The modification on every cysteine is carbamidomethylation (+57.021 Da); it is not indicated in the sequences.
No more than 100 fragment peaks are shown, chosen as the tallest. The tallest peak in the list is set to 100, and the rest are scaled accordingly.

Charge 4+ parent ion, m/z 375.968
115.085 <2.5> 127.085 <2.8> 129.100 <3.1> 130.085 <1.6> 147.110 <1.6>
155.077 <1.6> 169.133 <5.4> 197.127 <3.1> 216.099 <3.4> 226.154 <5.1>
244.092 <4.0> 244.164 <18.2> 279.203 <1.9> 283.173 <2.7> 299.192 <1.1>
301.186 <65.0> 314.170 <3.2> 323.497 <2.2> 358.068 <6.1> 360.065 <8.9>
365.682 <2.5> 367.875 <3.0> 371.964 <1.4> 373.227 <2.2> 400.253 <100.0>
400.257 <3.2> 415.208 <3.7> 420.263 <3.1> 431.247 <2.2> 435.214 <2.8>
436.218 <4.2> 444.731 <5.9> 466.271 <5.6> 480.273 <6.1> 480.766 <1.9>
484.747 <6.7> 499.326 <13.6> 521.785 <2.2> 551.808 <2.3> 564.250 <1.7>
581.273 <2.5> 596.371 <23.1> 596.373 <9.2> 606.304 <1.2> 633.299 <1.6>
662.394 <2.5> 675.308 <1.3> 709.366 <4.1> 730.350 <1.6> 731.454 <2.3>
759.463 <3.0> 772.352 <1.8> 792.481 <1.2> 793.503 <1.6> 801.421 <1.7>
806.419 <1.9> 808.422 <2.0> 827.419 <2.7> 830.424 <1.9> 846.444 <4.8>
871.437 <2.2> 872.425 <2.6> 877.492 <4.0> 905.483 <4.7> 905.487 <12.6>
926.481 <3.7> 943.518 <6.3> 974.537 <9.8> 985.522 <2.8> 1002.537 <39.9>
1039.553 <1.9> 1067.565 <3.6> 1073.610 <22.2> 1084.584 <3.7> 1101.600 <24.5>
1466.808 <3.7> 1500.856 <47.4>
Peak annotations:
m/z 147.110: y1 +K
m/z 244.164: y2 +P
m/z 301.186: y3 +G
m/z 400.257: y4 +V
m/z 499.326: y5 +V
m/z 596.373: y6 +P
m/z 244.092: b2 +NE
m/z 581.273: b5 +SHL
m/z 709.366: b6 +K
m/z 806.419: b7 +P
m/z 905.483: b8 +V
m/z 1002.537: b9 +P
m/z 1101.600: b10 +V
m/z 367.875: b10+++
m/z 130.085: y1-NH3
m/z 226.154: y2-H2O
m/z 564.250: b5-NH3
m/z 444.731: b8-NH3++
m/z 985.522: b9-NH3
m/z 1084.584: b10-NH3
m/z 216.099: a2
m/z 877.492: a8
m/z 974.537: a9
m/z 1073.610: a10
m/z 1500.856: parent
Best candidate: NESHLKPVPVVGPK (99%)
Chemical formula: C68H113N19O19 | Explained intensity: 52% | Backbone bonds with an ion: 10 of 13 | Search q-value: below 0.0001 | Observed mass: 1499.843 Da | Order taken from the database: N1-E2, S3-L5

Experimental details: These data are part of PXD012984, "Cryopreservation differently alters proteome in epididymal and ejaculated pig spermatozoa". The sample is from Sus scrofa domesticus. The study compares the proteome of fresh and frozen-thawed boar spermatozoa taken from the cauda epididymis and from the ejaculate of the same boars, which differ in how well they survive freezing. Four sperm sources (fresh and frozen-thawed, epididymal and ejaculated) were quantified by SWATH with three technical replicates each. Experimental condition: material: spermatozoa. Cleaved with trypsin. The data come from TripleTOF 5600.